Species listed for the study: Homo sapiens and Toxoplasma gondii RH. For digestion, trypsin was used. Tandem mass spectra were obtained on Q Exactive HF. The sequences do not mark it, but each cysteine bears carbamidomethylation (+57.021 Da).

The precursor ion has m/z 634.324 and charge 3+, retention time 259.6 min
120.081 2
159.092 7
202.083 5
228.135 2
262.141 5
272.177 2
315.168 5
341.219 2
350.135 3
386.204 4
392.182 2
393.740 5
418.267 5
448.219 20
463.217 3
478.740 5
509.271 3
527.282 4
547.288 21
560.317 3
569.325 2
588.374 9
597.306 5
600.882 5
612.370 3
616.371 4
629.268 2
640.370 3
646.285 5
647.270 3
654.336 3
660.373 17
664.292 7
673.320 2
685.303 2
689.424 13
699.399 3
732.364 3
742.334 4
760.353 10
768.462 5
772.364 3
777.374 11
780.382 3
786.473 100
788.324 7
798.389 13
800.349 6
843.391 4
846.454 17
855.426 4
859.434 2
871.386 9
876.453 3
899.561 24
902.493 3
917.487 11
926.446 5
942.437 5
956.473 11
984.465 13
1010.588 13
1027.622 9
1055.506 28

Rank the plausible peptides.
LAAGHFGSGWAWIVWDK, 0.99

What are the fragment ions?
1055.506 b11, 547.288 y4, 448.219 y3, 846.454 y6, 660.373 y5, 798.389 b9, 984.465 b10, 917.487 y7, 956.473 a10, 159.092 imm(W), 202.083 int GSG, 262.141 y2, 780.382 b9-H2O, 654.336 b7, 120.081 imm(F)

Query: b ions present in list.
b7, b9, b10 and b11.

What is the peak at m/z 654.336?
Peak m/z 654.336 -> b7: the first 7 residues (LAAGHFG), charge 1+.

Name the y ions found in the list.
y2, y3, y4, y5, y6 and y7.